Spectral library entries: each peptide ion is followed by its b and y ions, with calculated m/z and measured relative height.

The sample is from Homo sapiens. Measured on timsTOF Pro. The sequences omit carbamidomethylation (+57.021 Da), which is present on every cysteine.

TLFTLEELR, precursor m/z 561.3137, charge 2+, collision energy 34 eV
288.2030	55	y2
417.2456	42	y3
546.2882	100	y4
659.3723	40	y5
760.4199	87	y6
907.4883	56	y7

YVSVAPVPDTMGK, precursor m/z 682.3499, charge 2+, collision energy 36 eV
263.1390	100	b2
335.1747	69	y3
350.1711	100	b3
520.2766	63	b5
648.3021	60	y6
747.3705	40	y7
844.4233	63	y8
915.4604	48	y9
1014.5289	66	y10
1101.5609	50	y11

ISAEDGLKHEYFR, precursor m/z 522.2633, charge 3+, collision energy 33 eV
376.1797	96	y5 2+
485.2507	29	y3
525.2800	53	y8 2+
582.7935	95	y9 2+
614.2933	100	y4
682.8333	90	y11 2+
726.3493	80	y12 2+
751.3522	33	y5
879.4471	34	y6
1049.5527	28	y8
1164.5796	71	y9